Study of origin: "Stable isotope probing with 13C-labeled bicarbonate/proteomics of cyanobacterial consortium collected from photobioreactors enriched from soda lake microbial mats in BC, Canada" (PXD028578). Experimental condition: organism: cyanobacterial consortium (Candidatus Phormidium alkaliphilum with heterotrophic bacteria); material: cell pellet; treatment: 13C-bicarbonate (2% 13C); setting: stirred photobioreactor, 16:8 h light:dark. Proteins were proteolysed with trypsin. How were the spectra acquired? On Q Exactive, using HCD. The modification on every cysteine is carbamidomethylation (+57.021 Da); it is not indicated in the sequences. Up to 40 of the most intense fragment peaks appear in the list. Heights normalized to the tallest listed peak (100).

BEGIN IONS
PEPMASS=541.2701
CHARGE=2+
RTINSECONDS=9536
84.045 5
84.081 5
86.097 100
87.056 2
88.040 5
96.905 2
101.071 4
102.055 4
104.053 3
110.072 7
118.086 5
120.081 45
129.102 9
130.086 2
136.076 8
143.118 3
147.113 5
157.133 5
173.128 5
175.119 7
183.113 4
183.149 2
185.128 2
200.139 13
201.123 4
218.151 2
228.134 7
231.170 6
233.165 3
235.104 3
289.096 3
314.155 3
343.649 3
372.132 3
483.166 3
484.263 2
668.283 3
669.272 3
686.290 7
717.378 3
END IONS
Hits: unidentified